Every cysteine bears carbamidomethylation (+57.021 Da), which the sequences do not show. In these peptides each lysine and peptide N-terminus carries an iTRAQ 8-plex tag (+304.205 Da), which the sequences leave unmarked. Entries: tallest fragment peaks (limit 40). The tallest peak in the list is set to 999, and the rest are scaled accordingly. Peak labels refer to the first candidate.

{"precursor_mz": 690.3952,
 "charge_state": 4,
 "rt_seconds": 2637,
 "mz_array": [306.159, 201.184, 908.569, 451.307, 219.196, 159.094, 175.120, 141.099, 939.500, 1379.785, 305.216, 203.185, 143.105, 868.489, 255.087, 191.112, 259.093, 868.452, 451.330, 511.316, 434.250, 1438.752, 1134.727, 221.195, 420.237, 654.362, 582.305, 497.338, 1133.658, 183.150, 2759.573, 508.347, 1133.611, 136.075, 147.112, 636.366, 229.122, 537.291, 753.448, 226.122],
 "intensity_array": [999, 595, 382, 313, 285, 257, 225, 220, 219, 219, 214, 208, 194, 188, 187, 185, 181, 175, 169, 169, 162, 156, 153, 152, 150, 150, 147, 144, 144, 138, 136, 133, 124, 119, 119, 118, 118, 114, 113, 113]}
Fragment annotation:
- 175.120: y1 +R
- 306.159: y2 +M
- 908.569: b3 +KGN
- 1134.727: b5 +LI
- 159.094: Imm-W
Assignment: KGNLIWPLLLDNVRPDMR
Assignment confidence: 60%
Other possibilities: something unlisted (confidence 40%)
Observed mass: 2757.552 Da

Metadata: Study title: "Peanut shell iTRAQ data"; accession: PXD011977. Material from Arachis hypogaea was analysed. Experimental condition: run type: fraction series; material: shell; extract: high-pH reversed-phase peptide fraction; itraq channels: mixed treatment conditions. The peptides come from proteins digested with trypsin. Data acquired on TripleTOF 5600.